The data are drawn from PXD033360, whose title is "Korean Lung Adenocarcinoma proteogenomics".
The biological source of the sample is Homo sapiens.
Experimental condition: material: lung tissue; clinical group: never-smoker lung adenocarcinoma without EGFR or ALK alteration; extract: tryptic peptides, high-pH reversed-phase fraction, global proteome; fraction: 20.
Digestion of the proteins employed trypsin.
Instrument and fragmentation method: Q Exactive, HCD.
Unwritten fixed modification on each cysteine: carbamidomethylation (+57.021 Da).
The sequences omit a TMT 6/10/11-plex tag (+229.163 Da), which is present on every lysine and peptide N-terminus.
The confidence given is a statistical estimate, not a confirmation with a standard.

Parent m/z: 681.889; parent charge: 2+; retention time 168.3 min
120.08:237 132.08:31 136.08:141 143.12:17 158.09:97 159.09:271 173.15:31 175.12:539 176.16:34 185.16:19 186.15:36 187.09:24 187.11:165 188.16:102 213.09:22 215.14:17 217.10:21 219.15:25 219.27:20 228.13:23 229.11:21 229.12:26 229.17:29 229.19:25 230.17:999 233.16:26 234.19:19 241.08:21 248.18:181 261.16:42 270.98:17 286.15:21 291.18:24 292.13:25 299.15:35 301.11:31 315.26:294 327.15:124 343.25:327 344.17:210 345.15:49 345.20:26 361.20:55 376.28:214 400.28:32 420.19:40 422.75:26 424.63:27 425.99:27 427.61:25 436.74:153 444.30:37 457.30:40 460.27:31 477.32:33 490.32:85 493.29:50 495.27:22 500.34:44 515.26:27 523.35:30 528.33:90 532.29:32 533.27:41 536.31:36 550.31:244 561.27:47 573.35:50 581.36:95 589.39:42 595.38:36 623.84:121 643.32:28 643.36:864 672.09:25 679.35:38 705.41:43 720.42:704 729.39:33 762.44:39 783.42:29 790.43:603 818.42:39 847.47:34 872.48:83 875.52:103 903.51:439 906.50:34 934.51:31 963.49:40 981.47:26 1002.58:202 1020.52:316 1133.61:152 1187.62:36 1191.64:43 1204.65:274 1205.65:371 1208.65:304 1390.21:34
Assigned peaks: y1 +R at 175.12, y2 +W at 361.20, y3 +V at 460.27, y4 +L at 573.35, y5 +F at 720.42, y9 at 1020.52, b1 +I at 343.25, b2 +G at 400.28, b3 +G at 457.30, b4 +A at 528.33, b5 +D at 643.36, b6 +F at 790.43, b7 +L at 903.51, b8 +V at 1002.58, y1-17 at 158.09, y2-17 at 344.17, y6-17 at 818.42, a1 at 315.26, a4 at 500.34, a6 at 762.44, a7 at 875.52, int FL-28 at 233.16, int FL at 261.16, int VW at 286.15, int GGAD at 301.11, imm(F) at 120.08, imm(W) at 159.09, tag ion at 230.17
Best hit: IGGADFLVWR
Probability: 99%
PTMs: only the fixed ones
Chemical formula: C62[13C]4H100N15[15N]O15
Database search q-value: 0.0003
Neutral mass: 1361.763 Da
Residues whose order the peaks leave open: none